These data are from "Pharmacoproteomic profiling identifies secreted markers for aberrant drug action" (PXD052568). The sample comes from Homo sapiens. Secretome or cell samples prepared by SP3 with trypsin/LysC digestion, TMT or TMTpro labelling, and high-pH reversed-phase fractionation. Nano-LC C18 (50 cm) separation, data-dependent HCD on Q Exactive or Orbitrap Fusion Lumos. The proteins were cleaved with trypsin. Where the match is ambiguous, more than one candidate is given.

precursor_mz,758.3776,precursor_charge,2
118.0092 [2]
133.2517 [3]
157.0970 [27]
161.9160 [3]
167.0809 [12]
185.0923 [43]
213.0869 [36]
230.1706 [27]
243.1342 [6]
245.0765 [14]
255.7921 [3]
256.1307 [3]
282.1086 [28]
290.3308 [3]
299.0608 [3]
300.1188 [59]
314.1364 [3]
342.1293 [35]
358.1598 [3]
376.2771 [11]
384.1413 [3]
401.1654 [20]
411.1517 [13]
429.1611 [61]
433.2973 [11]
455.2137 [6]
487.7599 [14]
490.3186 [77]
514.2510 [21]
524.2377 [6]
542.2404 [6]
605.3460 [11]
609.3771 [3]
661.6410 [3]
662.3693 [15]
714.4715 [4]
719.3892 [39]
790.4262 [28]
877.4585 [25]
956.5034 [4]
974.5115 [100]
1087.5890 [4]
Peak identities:
376.2771 y1 +K(tmt)
433.2973 y2 +G
490.3186 y3 +G
605.3460 y4 +D
662.3693 y5 +G
719.3892 y6 +G
790.4262 y7 +A
877.4585 y8 +S
974.5115 y9 +P
487.7599 y9++
1087.5890 y10 +L
185.0923 b2 +SP
300.1188 b3 +D
429.1611 b4 +E
542.2404 b5 +L
956.5034 y9-H2O
167.0809 b2-H2O
282.1086 b3-H2O
411.1517 b4-H2O
524.2377 b5-H2O
157.0970 a2
401.1654 a4
514.2510 a5
213.0869 int PD
243.1342 int EL
245.0765 int DE
256.1307 int PSA
342.1293 int PDE
358.1598 int DEL
455.2137 int PDEL
230.1706 intact tag
Candidates:
  SPDELPSAGGDGGK(tmt) (prob. 99%)
Mods: a TMT 6/10/11-plex tag on K14; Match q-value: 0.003; Residues whose order the peaks leave open: S1-P2